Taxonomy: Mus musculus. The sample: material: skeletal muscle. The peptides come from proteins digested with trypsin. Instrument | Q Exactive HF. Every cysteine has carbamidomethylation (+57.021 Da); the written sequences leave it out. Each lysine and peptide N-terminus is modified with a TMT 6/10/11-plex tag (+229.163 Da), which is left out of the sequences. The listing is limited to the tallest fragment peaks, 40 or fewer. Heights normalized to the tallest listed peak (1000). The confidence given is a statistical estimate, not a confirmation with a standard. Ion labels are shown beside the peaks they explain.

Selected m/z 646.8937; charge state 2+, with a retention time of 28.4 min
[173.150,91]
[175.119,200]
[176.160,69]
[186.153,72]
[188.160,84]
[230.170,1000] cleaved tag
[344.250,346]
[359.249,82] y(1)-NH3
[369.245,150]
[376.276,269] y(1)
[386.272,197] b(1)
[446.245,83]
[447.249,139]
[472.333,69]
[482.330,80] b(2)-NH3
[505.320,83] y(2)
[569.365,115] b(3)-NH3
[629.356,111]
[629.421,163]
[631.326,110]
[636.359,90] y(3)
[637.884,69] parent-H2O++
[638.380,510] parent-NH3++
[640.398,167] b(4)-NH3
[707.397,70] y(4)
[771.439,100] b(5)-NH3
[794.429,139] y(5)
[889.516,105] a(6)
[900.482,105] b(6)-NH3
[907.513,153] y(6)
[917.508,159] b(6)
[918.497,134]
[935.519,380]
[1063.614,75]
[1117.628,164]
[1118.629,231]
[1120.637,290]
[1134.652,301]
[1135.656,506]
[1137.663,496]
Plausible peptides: {"RLSAMEK": "firm, 99%"}
Modifications: only the fixed ones
Precursor mass error: +3.1 ppm
Share of listed intensity explained: 45%
Backbone bonds with an ion: 6 of 6
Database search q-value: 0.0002
Observed mass: 1291.773 Da